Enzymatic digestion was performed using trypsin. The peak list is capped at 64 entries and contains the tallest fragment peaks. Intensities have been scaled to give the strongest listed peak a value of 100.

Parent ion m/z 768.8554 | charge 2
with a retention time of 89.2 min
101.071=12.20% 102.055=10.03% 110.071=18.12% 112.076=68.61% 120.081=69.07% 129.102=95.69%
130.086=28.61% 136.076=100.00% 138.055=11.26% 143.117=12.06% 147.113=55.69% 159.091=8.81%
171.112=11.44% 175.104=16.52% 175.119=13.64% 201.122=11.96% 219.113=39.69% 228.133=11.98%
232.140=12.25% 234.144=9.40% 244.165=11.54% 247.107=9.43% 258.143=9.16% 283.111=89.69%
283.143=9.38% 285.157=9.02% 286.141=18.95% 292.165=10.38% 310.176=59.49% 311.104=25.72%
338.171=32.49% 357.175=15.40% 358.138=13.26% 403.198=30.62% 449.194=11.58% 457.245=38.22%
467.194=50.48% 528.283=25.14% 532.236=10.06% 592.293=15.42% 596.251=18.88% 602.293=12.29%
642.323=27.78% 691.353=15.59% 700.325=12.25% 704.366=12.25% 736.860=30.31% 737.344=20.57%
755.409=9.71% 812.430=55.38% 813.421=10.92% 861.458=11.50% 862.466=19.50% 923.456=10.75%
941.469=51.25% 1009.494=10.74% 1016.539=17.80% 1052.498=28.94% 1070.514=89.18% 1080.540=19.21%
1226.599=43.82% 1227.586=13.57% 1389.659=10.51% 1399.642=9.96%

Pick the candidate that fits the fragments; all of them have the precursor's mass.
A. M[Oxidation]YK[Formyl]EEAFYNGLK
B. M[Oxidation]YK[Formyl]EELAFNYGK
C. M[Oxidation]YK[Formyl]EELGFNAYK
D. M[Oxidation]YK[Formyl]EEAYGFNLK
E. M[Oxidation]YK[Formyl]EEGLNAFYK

Option: E; peptide: M[Oxidation]YK[Formyl]EEGLNAFYK.

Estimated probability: 0.90
Fragment assignments:
102.06 → imm E
120.08 → imm F
129.10 → y1-H2O
130.09 → y1-NH3
136.08 → imm Y
143.12 → int. GL-CO
147.11 → y1
171.11 → int. GL
219.11 → int. AF
228.13 → int. LN
247.11 → b2-CH4SO
258.14 → int. K[Formyl]E-CO
283.11 → a2
285.16 → int. GLN
286.14 → int. K[Formyl]E
292.17 → y2-H2O
310.18 → y2
311.10 → b2
403.20 → b3-CH4SO
457.25 → y3
467.19 → b3
528.28 → y4
532.24 → b4-CH4SO
642.32 → y5
736.86 → precursor-CH4SO++
755.41 → y6
812.43 → y7
923.46 → y8-H2O
941.47 → y8
1052.50 → y9-H2O
1070.51 → y9
1226.60 → y10
1389.66 → y11